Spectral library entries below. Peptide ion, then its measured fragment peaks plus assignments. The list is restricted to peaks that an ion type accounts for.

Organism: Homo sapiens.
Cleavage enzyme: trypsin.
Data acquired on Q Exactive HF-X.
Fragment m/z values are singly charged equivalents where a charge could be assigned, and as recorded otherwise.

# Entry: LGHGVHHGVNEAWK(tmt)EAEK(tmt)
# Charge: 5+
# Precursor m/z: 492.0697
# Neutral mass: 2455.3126
#mz	Rel. Int.	ion
102.055	30	imm E
110.071	76	imm H
159.092	73	imm W
195.088	12	internal GH
201.087	6	internal EA
230.170	96	cleaved tag
244.093	5	internal NE
294.156	6	internal HGV
308.172	11	b3
369.693	6	b7 2+
376.276	64	y1
464.262	8	b5
487.307	26	y2-H2O
505.318	41	y2
544.344	8	internal WK(tmt)
576.355	26	y3
601.320	7	b6
615.866	13	y6-H2O 2+
673.387	6	internal WK(tmt)E
687.387	8	y4-H2O
705.399	20	y4
795.401	28	b8
894.470	27	b9
990.501	11	b10-H2O
1008.513	47	b10
1044.646	10	y5-H2O
1062.656	100	y5
1137.556	57	b11
1208.593	14	b12
1248.736	80	y6
Estimated probability: 0.99